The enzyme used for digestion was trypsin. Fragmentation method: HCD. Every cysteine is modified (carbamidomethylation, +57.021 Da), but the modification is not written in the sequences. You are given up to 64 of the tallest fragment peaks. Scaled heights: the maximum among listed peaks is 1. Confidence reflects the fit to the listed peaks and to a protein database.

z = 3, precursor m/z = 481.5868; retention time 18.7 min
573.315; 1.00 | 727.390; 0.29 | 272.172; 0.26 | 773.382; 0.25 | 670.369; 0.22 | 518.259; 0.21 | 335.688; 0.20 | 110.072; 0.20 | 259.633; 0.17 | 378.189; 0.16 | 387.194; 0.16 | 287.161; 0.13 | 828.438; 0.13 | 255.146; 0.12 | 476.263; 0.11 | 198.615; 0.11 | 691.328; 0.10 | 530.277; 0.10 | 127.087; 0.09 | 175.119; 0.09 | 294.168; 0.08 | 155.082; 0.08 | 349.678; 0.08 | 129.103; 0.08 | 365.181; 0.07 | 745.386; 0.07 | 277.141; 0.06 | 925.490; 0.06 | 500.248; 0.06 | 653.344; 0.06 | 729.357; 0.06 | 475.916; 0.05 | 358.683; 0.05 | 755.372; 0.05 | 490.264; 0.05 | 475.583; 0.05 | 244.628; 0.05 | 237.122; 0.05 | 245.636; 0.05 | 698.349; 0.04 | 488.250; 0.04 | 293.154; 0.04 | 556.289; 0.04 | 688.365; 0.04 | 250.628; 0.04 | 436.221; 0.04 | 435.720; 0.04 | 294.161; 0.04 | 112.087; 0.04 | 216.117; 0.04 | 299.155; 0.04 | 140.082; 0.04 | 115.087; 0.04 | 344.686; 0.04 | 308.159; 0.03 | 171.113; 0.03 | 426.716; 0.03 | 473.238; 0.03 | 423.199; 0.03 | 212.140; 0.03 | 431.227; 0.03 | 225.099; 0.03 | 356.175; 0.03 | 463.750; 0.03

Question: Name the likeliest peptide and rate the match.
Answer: HRHSPTGPPGFPR 0.99

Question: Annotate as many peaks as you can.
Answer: 110.072: H immonium | 112.087: R-NH3 immonium | 127.087: internal GP-CO | 155.082: internal GP | 175.119: y1 | 216.117: b3²⁺ | 225.099: internal HS | 250.628: b4-H2O²⁺ | 255.146: y2-NH3 | 259.633: b4²⁺ | 272.172: y2 | 277.141: b2-NH3 | 287.161: y5²⁺ | 294.168: b2 | 299.155: b5-H2O²⁺ | 308.159: b5²⁺ | 335.688: y6²⁺ | 349.678: b6-H2O²⁺ | 358.683: b6²⁺ | 378.189: b7-H2O²⁺ | 387.194: b7²⁺ | 423.199: internal HSPT | 426.716: b8-H2O²⁺ | 431.227: b3 | 435.720: b8²⁺ | 436.221: b8²⁺ isotope | 475.583: parent-H2O³⁺ | 475.916: parent-H2O³⁺ isotope | 476.263: y4 | 490.264: a4 | 500.248: b4-H2O | 518.259: b4 | 556.289: y5-NH3 | 573.315: y5 | 653.344: y12²⁺ | 670.369: y6 | 698.349: b6-H2O | 727.390: y7 | 745.386: a7 | 755.372: b7-H2O | 773.382: b7 | 828.438: y8 | 925.490: y9